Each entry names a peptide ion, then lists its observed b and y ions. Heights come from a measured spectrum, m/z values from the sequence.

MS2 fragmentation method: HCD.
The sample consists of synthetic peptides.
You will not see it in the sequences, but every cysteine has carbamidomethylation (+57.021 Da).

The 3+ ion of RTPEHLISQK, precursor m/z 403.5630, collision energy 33
147.113 15 y1
275.171 5 y2
311.159 100 b5++
362.203 24 y3
363.219 6 y6++
367.701 35 b6++
424.243 7 b7++
467.759 5 b8++
475.287 19 y4
484.251 96 b4
531.788 1 b9++
588.372 10 y5
621.310 56 b5
725.430 1 y6
734.394 10 b6

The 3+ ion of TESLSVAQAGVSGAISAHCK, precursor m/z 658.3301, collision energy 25
231.098 35 b2
307.143 3 y2
318.130 12 b3
444.202 2 y3
465.727 3 y9++
515.240 1 y4
543.772 4 y11++
579.290 4 y12++
602.271 7 y5
643.320 6 y13++
678.838 42 y14++
715.356 6 y6
728.372 24 y15++
771.888 68 y16++
786.393 3 y7
828.430 21 y17++
843.414 9 y8
871.946 100 y18++
930.446 15 y9
936.468 3 y19++
1029.515 2 y10
1086.536 9 y11
1157.573 6 y12

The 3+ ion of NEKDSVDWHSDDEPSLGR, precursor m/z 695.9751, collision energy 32
175.119 24 y1
232.140 10 y2
244.093 24 b2
387.193 10 y7++
529.309 63 y5
556.752 47 y10++
649.792 37 y11++
658.352 29 y6
707.305 10 y12++
773.379 34 y7
788.342 19 b7
800.355 24 y14++
857.869 42 y15++
888.406 31 y8
921.916 42 y16++
975.438 100 y9
986.438 8 y17++
1112.497 20 y10

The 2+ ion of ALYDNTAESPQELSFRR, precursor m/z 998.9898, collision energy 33
175.119 21 y1
185.128 6 b2
331.220 1 y2
463.219 2 b4
516.783 5 y8++
560.299 21 y9++
565.320 2 y4
660.339 6 y11++
678.405 7 y5
710.863 6 y12++
749.346 1 b7
767.884 100 y13++
825.398 7 y14++
906.929 11 y15++
963.471 6 y16++
965.421 2 b9
1032.558 6 y8
1119.591 10 y9
1319.670 2 y11

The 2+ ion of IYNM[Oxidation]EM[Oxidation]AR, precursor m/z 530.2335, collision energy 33
175.119 28 y1
246.156 8 y2
277.155 20 b2
335.138 4 y5++
391.198 8 b3
392.160 16 y6++
393.191 13 y3
473.691 14 y7++
522.234 28 y4
669.269 28 y5
783.312 100 y6
946.376 43 y7

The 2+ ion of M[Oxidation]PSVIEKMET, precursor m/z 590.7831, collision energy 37
120.066 76 y1
245.095 100 b2
249.108 13 y2
332.127 20 b3
431.196 17 b4
508.244 67 y4
517.265 13 y9++
544.280 22 b5
637.286 41 y5
673.323 24 b6
750.370 41 y6
849.439 13 y7
936.471 20 y8

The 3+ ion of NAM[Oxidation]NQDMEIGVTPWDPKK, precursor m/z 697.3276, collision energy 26
147.113 29 y1
186.087 17 b2
333.123 17 b3
372.261 43 y3
385.713 34 y6++
436.237 26 y7++
485.771 6 y8++
487.287 9 y4
514.282 17 y9++
570.824 17 y10++
575.224 6 b5
635.346 6 y11++
690.251 17 b6
758.379 14 y13++
770.420 100 y6
821.292 6 b7
822.409 14 y14++
871.467 57 y7
879.430 34 y15++
950.334 37 b8
952.948 51 y16++
970.536 14 y8
1027.557 66 y9
1063.418 6 b9
1120.440 14 b10
1140.641 14 y10